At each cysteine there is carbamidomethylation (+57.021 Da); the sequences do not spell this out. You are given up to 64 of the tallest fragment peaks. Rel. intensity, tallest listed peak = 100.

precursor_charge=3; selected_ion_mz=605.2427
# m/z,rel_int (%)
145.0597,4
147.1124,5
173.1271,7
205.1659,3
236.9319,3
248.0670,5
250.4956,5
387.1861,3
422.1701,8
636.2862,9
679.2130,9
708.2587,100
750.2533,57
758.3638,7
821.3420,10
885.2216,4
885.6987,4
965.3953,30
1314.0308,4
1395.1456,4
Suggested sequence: KCDCDAVGSLGNDCDK (confidence 0.90)
Calculated mass: 1812.7077 Da
Intensity explained: 80%
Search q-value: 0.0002
From protein: Laminin subunit beta-1 (lam-1, O44565)
Order taken from the database: K1-D5, G8-S9, G11-D13, C14-D15
Assigned peaks: 147.1124 [y1], 422.1701 [y3], 708.2587 [y6], 821.3420 [y7], 965.3953 [y9], 679.2130 [b5], 750.2533 [b6], 145.0597 [internal GS]

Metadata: Origin (species): Caenorhabditis elegans. Recorded for this sample: material: whole worm lysate, RNA bait pulldown; time: gravid adult; medium: NGM plates with E. coli HB101. enzyme=trypsin. Run on Q Exactive. Fragments with a clear isotope pattern were recalculated as singly charged ions.